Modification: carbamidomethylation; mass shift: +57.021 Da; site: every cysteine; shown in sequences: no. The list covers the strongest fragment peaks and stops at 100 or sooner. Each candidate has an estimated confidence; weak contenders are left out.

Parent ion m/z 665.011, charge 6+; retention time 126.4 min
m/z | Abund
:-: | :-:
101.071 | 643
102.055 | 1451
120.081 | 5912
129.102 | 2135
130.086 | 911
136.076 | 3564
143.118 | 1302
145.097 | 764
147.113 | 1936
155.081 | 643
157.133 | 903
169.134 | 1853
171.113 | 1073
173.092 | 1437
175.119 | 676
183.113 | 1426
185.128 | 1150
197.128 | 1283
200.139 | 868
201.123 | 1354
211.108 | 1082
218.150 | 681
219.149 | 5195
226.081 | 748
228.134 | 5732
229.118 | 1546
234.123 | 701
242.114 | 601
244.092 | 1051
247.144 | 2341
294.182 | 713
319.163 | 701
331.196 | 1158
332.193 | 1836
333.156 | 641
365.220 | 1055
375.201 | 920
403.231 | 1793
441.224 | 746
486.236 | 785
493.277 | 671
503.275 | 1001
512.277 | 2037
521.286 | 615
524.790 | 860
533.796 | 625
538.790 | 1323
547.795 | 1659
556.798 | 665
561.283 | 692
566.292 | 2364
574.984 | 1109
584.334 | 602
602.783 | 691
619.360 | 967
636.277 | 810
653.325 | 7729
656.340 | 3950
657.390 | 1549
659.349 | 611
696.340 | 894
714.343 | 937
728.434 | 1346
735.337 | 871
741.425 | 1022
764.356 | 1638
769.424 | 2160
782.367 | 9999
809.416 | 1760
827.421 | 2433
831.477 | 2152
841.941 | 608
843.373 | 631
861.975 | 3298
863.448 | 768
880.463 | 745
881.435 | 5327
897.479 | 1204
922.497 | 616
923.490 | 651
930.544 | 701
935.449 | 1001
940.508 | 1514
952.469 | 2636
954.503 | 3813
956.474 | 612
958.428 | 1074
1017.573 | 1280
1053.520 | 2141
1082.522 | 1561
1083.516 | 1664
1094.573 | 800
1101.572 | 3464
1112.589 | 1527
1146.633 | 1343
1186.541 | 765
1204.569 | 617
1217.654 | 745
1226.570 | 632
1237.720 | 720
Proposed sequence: FVPREEGPYEVEVTYDGVPVPGSPFPLEAVAPTKPSK
Estimated confidence: highly likely
Modifications: none
Elemental formula: C185H278N42O56
Calculated mass: 3984.0197 Da
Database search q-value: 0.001
Residues the ladder does not order: F1-V2, P3-E10, V11-P19, P21-S23, P24-F25, P26-V30, P32-K34, P35-S36
Peak assignments:
- 102.055: immonium E
- 120.081: immonium F
- 129.102: y(1)-H2O
- 130.086: y(1)-NH3
- 136.076: immonium Y
- 147.113: y(1)
- 219.149: a(2)
- 242.114: int. PGS
- 247.144: b(2)
- 294.182: int. PVP
- 331.196: y(3)
- 486.236: int. PGSPF
- 574.984: y(17)+++
- 602.783: b(10)++
- 619.360: y(12)++
- 657.390: y(6)
- 728.434: y(7)
- 741.425: y(14)++
- 861.975: y(17)++
- 1082.522: b(19)++
- 1186.541: b(10)-H2O
- 1204.569: b(10)
- 1237.720: y(12)
Another precursor seems to contribute: IAESVEMLILGR/2 at m/z 665.87, with y(1) 175.119, b(2) 185.128, y(7) 831.477, y(8) 930.544, y(9) 1017.573, y(11) 1217.654

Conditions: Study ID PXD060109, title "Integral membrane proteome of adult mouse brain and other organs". Sampled organism(s): Mus musculus. Membrane preparations extracted with 100 mM Na2CO3 pH 11, pellets solubilized in ComplexioLyte91, short SDS-PAGE, in-gel tryptic digestion; nanoLC C18 reversed-phase, LTQ Orbitrap XL (also Q Exactive HF-X), label-free quantification. Recorded for this sample: genotype: wild type; material: spleen; extract: integral membrane fraction (carbonate-extracted); time: adult. Enzyme: trypsin.